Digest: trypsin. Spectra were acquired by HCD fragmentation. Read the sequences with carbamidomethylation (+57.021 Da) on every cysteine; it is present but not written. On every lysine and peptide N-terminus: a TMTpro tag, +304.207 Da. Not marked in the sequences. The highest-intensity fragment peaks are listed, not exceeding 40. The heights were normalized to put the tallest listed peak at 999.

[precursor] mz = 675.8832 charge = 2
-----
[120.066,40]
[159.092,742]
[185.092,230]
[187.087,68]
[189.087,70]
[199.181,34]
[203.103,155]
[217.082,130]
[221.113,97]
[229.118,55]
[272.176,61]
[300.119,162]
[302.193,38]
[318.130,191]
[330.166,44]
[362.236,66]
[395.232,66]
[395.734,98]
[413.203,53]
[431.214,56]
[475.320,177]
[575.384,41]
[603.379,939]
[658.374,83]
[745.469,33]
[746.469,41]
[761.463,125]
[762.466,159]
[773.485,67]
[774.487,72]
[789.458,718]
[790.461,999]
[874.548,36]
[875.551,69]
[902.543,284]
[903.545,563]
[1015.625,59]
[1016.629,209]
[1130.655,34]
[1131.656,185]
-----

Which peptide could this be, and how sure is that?
GLQWIIDTT
How sure: near certain
Other contenders: nothing close

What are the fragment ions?
120.066 y1+, 159.092 imm W, 189.087 internal-DT-CO, 203.103 y2-H2O+, 217.082 internal-DT, 221.113 y2+, 229.118 internal-ID, 318.130 y3-H2O+, 330.166 internal-IDT, 362.236 b1+, 431.214 y4-H2O+, 475.320 b2+, 575.384 a3+, 603.379 b3+, 761.463 a4+, 789.458 b4+, 874.548 a5+, 902.543 b5+, 1015.625 b6+, 1130.655 b7+